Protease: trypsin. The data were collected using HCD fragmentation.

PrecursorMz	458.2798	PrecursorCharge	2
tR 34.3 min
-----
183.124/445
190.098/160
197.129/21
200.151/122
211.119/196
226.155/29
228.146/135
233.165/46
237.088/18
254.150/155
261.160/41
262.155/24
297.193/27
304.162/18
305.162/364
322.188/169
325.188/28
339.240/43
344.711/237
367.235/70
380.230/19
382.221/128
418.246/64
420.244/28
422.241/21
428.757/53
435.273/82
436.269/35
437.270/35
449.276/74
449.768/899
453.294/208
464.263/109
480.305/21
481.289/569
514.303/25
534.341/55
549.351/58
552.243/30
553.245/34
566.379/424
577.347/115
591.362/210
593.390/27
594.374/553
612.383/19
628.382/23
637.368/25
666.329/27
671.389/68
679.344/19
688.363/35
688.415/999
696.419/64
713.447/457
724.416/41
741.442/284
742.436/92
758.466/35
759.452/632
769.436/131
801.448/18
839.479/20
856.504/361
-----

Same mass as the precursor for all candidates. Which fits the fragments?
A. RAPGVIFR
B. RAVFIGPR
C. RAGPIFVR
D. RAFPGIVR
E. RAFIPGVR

Option A. In terms of matched b and y ions, the counts are 13 for A, 6 for B, 8 for C, 6 for D and 6 for E.

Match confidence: confident
Fragment ions: 200.151 a2, 211.119 b2-NH3, 228.146 b2, 233.165 internal IF-CO, 254.150 internal PGV, 261.160 internal IF, 305.162 y2-NH3, 322.188 y2, 325.188 internal APGV, 344.711 y6^2, 367.235 internal PGVI, 380.230 y7^2, 382.221 b4, 418.246 y3-NH3, 435.273 y3, 449.276 p-H2O^2, 449.768 p-NH3^2, 453.294 a5, 464.263 b5-NH3, 481.289 b5, 514.303 internal PGVIF, 534.341 y4, 566.379 a6, 577.347 b6-NH3, 591.362 y5, 594.374 b6, 671.389 y6-NH3, 688.415 y6, 713.447 a7, 724.416 b7-NH3, 741.442 b7, 759.452 y7